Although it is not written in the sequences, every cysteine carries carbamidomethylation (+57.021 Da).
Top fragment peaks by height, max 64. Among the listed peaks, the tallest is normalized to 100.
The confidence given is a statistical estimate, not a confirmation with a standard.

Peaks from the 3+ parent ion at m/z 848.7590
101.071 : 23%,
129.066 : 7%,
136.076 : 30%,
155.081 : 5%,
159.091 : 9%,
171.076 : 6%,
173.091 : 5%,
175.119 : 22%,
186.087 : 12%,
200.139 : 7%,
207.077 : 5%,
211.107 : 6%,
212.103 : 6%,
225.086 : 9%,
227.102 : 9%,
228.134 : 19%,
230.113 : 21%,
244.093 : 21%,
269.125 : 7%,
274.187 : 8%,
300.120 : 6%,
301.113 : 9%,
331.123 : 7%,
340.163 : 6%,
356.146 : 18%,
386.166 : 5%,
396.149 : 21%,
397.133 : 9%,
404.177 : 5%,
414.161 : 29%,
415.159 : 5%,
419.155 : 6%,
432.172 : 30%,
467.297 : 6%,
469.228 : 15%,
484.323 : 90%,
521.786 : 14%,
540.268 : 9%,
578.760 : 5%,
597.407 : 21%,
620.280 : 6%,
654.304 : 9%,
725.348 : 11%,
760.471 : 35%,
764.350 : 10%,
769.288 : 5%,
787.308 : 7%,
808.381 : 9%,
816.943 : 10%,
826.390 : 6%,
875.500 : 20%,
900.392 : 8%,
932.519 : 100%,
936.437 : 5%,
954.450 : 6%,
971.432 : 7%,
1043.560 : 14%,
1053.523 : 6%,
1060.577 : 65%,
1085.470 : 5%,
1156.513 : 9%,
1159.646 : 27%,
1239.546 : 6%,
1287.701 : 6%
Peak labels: 932.52 y(8) | 484.32 y(4) | 1060.58 y(9) | 760.47 y(6) | 432.17 b(5) | 136.08 immonium Y | 414.16 b(5)-H2O | 1159.65 y(10) | 101.07 a(2) | 175.12 y(1) | 230.11 internal-TQ | 597.41 y(5) | 244.09 b(3) | 875.50 y(7) | 228.13 internal-QV | 356.15 internal-PEE | 469.23 internal-PEEL | 521.79 y(9)-H2O++ | 1043.56 y(9)-NH3 | 186.09 internal-AN | 654.30 internal-PEELAN | 540.27 internal-PEELA | 227.10 internal-PE | 1156.51 b(12) | 301.11 internal-QGD | 900.39 b(9) | 274.19 y(2) | 331.12 b(4) | 200.14 internal-QV-CO | 129.07 b(2) | 787.31 b(8) | 971.43 b(10) | 1287.70 y(11) | 467.30 y(4)-NH3 | 212.10 internal-TQ-H2O | 1239.55 b(13)-H2O | 173.09 internal-AT | 155.08 internal-AT-H2O | 404.18 a(5) | 1085.47 b(11)
Sequence: AGDSTPEELANATQVQGDYLPIVR [99%]
Mods: none
Chemical formula: C109H174N30O40
Error: +1.9 ppm
Matched intensity: 81%
Cleavages seen: 19 of 23
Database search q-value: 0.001
Precursor neutral mass: 2543.255 Da
Residues whose order the peaks leave open: A1-G2, P6-E8, P21-I22

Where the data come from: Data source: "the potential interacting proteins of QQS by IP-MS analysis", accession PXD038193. The sample was sourced from Arabidopsis thaliana. Experimental condition: material: anthers; time: flower stage 12-15; genotype: wild type; extract: anti-GFP immunoprecipitation. Protease for the digest: trypsin. Instrument and fragmentation method: LTQ, HCD.